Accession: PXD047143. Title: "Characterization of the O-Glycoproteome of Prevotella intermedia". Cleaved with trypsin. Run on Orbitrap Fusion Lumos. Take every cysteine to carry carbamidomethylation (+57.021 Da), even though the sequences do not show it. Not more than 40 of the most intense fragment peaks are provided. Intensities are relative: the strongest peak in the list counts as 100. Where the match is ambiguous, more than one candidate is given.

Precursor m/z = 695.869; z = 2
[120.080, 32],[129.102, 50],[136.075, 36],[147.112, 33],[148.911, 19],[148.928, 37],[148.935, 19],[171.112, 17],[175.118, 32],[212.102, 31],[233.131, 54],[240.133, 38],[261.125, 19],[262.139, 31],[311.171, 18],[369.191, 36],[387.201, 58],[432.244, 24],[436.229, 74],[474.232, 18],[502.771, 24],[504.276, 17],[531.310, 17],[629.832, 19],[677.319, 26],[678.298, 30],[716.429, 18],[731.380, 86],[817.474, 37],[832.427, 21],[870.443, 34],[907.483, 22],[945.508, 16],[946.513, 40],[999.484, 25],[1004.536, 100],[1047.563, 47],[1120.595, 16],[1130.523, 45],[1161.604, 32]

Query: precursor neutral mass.
1389.723 Da, from (m/z − 1.00728) × 2.

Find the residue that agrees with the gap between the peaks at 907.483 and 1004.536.
A difference of 97.053 is observed; it matches proline (P), residue mass 97.053.

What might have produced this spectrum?
(pyro)-QKFPNVYVAVDK
ID confidence: 0.99

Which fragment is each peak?
1004.536 y9 | 387.201 b3 | 129.102 y1-H2O | 240.133 b2 | 369.191 b3-H2O | 136.075 immonium Y | 147.112 y1 | 120.080 immonium F | 262.139 y2 | 432.244 y4 | 502.771 y9^2 | 907.483 y8 | 474.232 int(PNVY) | 311.171 int(PNV) | 531.310 y5
Another precursor seems to contribute: MPNTETLVDITR, charge 2, m/z 695.35; its peaks: 175.118 y1 | 504.276 y4 | 716.429 y6 | 817.474 y7 | 946.513 y8 | 1047.563 y9 | 1161.604 y10